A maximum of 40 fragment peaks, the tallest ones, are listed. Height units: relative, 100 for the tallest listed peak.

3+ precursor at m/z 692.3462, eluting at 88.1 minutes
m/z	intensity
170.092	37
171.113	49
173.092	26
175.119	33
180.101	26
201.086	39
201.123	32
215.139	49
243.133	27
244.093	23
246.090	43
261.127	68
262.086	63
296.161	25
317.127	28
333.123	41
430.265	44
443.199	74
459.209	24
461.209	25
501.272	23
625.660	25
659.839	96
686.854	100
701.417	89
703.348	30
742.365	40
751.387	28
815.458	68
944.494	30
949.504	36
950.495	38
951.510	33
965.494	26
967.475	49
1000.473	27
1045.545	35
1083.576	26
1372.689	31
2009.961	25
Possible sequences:
- EALM[Oxidation]IEPTETENPDTLKK (confidence 90%)
Theoretical neutral mass: 2074.0140 Da
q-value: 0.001
Protein: Probable glycine dehydrogenase (decarboxylating) subunit 2 (gcvPB, O67740)
Taxon: Aquifex aeolicus
Observed mass: 2074.017 Da
Order not fixed by the main ion series: E1-A2, L3-M4, I5-E6, P7-E9, P13-K18
What each peak is:
y6: 701.417
y7 +N: 815.458
y8 +E: 944.494
y9 +T: 1045.545
y12 +PTE: 1372.689
y12++: 686.854
b2 +EA: 201.086
b4 +LM[Oxidation]: 461.209
y13-H2O++: 742.365
b3-H2O: 296.161
b4-H2O: 443.199
a2: 173.092

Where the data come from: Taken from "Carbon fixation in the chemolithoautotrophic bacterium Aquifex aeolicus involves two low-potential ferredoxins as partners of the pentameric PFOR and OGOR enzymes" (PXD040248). The biological source of the sample is Aquifex aeolicus. Cells lysed, total soluble and membrane proteins solubilised in 5% SDS, trypsin digested on S-Trap micro columns; nano-LC C18 (EASY-spray) on Q Exactive Plus, top-10 data-dependent acquisition, Proteome Discoverer/Sequest search. Recorded for this sample: strain: VF5; material: cells; medium: SME mineral medium with thiosulfate under H2/CO2; time: late exponential phase; extract: total protein extract (5% SDS), S-Trap digestion. Protease used: trypsin. Fragmentation used: HCD.